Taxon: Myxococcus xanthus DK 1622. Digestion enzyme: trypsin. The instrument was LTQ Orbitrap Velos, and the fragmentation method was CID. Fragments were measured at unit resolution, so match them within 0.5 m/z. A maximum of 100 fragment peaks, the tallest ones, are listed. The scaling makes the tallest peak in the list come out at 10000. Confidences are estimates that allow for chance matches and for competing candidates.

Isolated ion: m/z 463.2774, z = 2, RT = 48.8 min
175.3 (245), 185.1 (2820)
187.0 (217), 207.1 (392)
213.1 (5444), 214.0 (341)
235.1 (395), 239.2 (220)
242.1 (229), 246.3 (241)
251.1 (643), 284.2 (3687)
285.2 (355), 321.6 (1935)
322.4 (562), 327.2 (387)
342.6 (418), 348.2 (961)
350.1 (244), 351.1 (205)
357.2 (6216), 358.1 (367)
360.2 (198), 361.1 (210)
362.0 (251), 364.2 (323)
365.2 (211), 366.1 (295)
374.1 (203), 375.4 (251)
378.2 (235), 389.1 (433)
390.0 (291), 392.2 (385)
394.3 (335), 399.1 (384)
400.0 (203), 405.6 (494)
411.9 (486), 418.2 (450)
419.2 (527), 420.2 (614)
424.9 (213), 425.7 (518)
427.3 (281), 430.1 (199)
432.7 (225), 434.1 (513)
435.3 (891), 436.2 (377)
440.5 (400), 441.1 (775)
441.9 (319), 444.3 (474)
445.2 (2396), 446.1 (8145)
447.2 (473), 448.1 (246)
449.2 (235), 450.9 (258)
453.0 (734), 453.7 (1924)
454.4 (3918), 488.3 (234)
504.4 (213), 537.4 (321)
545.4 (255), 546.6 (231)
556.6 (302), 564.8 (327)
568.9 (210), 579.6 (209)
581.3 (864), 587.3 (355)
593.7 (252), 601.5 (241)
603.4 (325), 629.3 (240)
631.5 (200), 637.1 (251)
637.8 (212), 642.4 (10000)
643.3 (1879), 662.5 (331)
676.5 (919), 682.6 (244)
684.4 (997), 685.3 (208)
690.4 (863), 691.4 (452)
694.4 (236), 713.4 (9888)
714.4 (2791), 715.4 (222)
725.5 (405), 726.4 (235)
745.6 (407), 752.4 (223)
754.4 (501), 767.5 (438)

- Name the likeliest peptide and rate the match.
  LVAPGVVDR
Assignment confidence: confident

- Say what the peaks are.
  185.1 -> a2+; 213.1 -> b2+; 284.2 -> b3+; 321.6 -> y6++; 348.2 -> y7-H2O++; 357.2 -> y7++; 420.2 -> b5-H2O+; 454.4 -> p-H2O++; 488.3 -> y4+; 537.4 -> b6+; 545.4 -> y5+; 642.4 -> y6+; 643.3 -> y6+ iso1; 713.4 -> y7+; 714.4 -> y7+ iso1

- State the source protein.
  Oxidoreductase, short chain dehydrogenase/reductase family (MXAN_0817, Q1DE43), residues 250 to 258.

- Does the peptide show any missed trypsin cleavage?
  No missed cleavages.

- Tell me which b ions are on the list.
  b2, b3 and b6.

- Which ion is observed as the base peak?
  Identity of m/z 642.4: y6+ - the last 6 residues (PGVVDR), charge 1+.